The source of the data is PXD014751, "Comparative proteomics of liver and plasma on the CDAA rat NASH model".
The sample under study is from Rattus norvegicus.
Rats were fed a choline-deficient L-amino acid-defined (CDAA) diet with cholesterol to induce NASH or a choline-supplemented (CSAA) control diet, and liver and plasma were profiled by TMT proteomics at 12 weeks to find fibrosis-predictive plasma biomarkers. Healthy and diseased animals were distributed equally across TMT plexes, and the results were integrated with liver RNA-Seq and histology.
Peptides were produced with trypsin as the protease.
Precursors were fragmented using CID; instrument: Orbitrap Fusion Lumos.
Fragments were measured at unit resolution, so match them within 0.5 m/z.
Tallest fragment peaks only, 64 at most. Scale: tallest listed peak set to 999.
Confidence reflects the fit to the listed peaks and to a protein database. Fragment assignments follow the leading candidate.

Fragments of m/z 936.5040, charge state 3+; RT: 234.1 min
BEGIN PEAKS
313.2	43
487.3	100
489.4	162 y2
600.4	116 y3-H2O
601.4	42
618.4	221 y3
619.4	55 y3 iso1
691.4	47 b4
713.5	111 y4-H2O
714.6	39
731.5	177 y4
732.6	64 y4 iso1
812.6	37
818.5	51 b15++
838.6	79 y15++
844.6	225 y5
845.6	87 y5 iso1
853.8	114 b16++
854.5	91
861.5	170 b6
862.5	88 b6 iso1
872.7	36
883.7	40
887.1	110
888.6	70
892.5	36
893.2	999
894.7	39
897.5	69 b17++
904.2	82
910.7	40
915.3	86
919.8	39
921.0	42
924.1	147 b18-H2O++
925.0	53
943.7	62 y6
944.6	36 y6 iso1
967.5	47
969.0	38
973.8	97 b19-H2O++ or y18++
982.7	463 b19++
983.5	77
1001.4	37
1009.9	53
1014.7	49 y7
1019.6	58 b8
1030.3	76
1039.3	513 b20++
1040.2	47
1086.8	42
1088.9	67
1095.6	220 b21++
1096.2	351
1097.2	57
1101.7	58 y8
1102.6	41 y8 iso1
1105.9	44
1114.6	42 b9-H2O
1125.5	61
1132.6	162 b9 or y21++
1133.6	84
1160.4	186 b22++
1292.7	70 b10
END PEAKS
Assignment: (tmt)-QGEFGLASIC(cam)N(deam)GGGGASAVLIEK(tmt)L
Est. probability: 85%
Modified residues: a TMT 6/10/11-plex tag on the N-terminus, carbamidomethylation on C10, deamidation on N11 and a TMT 6/10/11-plex tag on K23; Elemental formula: C117[13C]8H205N29[15N]2O39S; Error: -1.4 ppm; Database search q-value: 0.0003; Residues whose order the peaks leave open: Q1-F4, G5-L6, A7-S8, N11-G15, K23-L24